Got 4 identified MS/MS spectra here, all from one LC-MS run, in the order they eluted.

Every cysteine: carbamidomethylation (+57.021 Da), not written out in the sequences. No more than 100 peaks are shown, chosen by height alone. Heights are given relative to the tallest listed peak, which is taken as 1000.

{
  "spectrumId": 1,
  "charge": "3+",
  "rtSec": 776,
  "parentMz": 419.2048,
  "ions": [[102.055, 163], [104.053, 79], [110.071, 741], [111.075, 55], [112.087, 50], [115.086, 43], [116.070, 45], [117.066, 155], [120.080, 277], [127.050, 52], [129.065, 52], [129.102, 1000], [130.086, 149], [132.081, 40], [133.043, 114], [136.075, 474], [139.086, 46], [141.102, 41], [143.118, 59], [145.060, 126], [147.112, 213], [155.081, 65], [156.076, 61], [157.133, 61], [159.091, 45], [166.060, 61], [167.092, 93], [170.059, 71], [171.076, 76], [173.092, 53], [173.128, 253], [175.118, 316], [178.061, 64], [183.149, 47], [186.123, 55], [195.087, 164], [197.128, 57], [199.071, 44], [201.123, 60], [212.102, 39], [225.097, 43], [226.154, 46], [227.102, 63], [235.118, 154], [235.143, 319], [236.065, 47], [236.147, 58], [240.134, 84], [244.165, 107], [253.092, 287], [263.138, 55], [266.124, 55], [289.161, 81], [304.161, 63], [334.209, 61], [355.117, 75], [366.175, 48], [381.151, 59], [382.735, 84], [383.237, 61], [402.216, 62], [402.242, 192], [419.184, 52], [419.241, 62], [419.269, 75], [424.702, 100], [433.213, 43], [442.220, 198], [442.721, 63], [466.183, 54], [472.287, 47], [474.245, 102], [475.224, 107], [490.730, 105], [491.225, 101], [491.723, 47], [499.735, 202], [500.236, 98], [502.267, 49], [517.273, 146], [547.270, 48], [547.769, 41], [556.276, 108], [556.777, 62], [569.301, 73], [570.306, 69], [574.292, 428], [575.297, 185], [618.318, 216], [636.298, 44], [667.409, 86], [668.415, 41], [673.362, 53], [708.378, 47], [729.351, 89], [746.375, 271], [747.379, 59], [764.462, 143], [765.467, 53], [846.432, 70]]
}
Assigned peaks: y1+ +R (175.118); y2+ +N (289.161); y3+ +L (402.242); y4+ +D (517.273); y5+ +T (618.318); y6+ +Q (746.375); y7++ +H (442.220); y8++ +D (499.735); y9++ +I (556.276); b2+ +GS (145.060); y6-NH3+ (729.351); y7-H2O++ (433.213); y8-H2O++ (490.730); y8-NH3++ (491.225); y9-H2O++ (547.270); b2-H2O+ (127.050); b3-H2O+ (240.134); b9-H2O++ (475.224); a2+ (117.066); IDH internal (366.175); DHQ internal (381.151); imm(H) (110.071); imm(R-NH3) (112.087); imm(H) 13C (111.075); y7++ 13C (442.721); y8-NH3++ 13C (491.723); y8++ 13C (500.236); y9-H2O++ 13C (547.769); y9++ 13C (556.777); y6+ 13C (747.379)
Suggested sequence: GSIDHQTDLNR
Confidence in the match: 0.99
Elemental formula: C50H82N18O20
Observed mass: 1254.593 Da

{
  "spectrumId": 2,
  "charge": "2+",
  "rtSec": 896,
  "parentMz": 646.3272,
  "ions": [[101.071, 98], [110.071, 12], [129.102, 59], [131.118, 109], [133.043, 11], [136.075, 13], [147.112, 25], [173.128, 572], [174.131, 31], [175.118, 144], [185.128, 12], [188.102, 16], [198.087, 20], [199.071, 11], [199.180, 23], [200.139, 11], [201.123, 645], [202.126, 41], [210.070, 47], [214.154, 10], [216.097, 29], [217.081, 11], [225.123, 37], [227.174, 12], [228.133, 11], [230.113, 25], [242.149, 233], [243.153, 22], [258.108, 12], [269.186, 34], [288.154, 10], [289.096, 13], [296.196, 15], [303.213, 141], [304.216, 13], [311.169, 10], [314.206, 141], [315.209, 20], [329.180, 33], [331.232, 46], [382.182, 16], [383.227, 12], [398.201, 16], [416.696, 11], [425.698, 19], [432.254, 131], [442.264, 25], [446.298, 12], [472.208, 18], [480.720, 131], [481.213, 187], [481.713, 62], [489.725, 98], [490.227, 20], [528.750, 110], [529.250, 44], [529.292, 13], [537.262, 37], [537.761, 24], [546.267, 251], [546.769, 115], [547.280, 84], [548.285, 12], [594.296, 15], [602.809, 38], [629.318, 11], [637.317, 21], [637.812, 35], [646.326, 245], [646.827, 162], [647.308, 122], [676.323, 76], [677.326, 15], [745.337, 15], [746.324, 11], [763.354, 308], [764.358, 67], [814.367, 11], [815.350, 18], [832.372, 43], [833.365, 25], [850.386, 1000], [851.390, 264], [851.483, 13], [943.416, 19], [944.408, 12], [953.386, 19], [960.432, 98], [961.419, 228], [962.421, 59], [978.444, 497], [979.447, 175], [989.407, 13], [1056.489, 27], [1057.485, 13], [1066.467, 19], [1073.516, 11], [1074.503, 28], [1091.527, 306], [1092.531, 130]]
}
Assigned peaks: y1+ +R (175.118); y2+ +K (303.213); y3+ +E (432.254); y4+ +D (547.280); y5+ +E (676.323); y6+ +S (763.354); y6++ (382.182); y7+ +S (850.386); y7++ (425.698); y8+ +Q (978.444); y8++ (489.725); y9+ +L (1091.527); y9++ (546.267); y10++ +L (602.809); b2+ +SL (201.123); b3+ +L (314.206); b4+ +Q (442.264); b5+ +S (529.292); y6-H2O+ (745.337); y6-NH3+ (746.324); y7-H2O+ (832.372); y7-NH3+ (833.365); y7-H2O++ (416.696); y8-H2O+ (960.432); y8-NH3+ (961.419); y8-H2O++ (480.720); y8-NH3++ (481.213); y9-H2O+ (1073.516); y9-NH3+ (1074.503); y9-H2O++ (537.262); y10-NH3++ (594.296); b3-H2O+ (296.196); a2+ (173.128); precursor-H2O++ (637.317); precursor-NH3++ (637.812); precursor++ (646.326); QS-CO internal (188.102); QS-H2O internal (198.087); SE-H2O internal (199.071); LL-CO internal (199.180); LQ-CO internal (214.154); QS internal (216.097); SE internal (217.081); LL internal (227.174); LQ internal (242.149); LQS-H2O internal (311.169); LQS internal (329.180); imm(Q) (101.071); a2+ 13C (174.131); b2+ 13C (202.126); LQ internal 13C (243.153); y2+ 13C (304.216); b3+ 13C (315.209); y8-NH3++ 13C (481.713); y8++ 13C (490.227); y9-H2O++ 13C (537.761); y9++ 13C (546.769); y4+ 13C (548.285); precursor++ 13C (646.827); y5+ 13C (677.326); y6+ 13C (764.358); y7+ 13C (851.390); y8-NH3+ 13C (962.421); y8+ 13C (979.447); y9+ 13C (1092.531)
Suggested sequence: SLLQSSEDEKR
Confidence in the match: 0.99
Elemental formula: C52H90N16O22
Observed mass: 1290.640 Da

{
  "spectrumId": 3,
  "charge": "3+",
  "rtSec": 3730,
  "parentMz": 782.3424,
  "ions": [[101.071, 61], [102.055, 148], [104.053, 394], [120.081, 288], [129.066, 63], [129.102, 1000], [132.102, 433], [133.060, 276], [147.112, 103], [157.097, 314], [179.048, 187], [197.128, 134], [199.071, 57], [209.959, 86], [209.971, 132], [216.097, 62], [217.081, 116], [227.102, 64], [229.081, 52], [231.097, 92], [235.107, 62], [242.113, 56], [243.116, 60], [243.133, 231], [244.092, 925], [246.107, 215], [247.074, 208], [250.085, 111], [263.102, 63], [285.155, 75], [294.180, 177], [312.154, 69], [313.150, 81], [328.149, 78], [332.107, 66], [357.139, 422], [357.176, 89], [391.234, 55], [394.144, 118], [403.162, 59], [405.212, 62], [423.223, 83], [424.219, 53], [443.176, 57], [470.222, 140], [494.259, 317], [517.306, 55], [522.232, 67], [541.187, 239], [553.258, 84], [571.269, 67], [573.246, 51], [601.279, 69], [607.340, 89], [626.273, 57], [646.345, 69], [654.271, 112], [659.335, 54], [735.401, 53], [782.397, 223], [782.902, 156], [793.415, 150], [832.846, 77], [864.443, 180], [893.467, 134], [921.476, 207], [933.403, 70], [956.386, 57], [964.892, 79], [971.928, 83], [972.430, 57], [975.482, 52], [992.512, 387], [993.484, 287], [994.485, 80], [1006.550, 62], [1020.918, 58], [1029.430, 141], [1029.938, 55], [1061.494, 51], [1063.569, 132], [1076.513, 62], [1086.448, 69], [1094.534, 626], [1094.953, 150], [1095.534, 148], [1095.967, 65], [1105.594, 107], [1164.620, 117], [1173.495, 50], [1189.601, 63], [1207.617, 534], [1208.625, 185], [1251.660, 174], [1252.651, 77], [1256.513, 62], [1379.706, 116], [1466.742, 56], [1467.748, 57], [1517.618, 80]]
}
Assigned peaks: y1+ +I (132.102); y8+ (933.403); y9+ +K (1061.494); y10+ +K (1189.601); y16++ (971.928); y17++ +D (1029.430); y18++ +M (1094.953); b2+ +GV (157.097); b4+ +MD (403.162); y2-H2O+ (243.133); y17-NH3++ (1020.918); y18-NH3++ (1086.448); a2+ (129.102); PET internal (328.149); MDF internal (394.144); PETD internal (443.176); imm(E) (102.055); imm(M) (104.053); imm(F) (120.081); y16++ 13C (972.430); y17++ 13C (1029.938)
Suggested sequence: GVMDFFNDDDKKPETDETEI
Confidence in the match: 0.90
Elemental formula: C100H149N23O40S
Observed mass: 2344.005 Da

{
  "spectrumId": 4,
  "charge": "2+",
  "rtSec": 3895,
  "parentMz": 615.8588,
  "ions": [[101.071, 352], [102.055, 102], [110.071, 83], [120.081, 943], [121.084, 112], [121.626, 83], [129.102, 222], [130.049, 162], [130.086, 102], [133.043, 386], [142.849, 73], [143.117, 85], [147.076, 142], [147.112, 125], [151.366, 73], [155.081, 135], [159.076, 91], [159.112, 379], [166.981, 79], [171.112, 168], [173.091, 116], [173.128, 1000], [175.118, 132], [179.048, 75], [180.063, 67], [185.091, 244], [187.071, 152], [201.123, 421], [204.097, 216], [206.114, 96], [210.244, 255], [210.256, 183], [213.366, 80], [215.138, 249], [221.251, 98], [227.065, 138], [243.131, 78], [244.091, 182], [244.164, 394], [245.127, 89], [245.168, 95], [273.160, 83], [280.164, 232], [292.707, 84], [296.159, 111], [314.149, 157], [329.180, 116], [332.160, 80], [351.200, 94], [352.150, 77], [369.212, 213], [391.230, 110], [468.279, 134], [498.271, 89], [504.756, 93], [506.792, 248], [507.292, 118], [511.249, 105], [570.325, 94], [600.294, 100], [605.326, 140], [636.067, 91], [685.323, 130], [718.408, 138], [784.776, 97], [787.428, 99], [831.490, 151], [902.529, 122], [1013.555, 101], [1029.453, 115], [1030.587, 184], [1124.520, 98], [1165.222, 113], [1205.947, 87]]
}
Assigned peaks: y1+ +K (147.112); y2+ +P (244.164); y3+ +F (391.230); y5+ +DV (605.326); y6+ +L (718.408); y7+ +L (831.490); y8+ +A (902.529); y9+ +Q (1030.587); b2+ +TV (201.123); b3+ +Q (329.180); y1-H2O+ (129.102); y1-NH3+ (130.086); y9-NH3+ (1013.555); y9-H2O++ (506.792); a2+ (173.128); imm(Q) (101.071); imm(F) (120.081); imm(F) 13C (121.084); y2+ 13C (245.168); y9-H2O++ 13C (507.292)
Suggested sequence: TVQALLDVFPK
Confidence in the match: 0.99
Elemental formula: C58H95N13O16
Observed mass: 1229.703 Da

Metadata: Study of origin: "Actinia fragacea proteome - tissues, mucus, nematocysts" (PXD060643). The sample comes from Actinia fragacea. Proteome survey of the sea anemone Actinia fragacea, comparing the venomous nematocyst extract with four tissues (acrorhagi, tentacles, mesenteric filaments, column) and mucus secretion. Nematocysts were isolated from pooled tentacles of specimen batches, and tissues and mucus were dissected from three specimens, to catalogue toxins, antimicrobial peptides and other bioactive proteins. Sample conditions: extract: SDT buffer protein extract, trypsin digest. For digestion, trypsin was used. What were the spectra measured on? Q Exactive HF.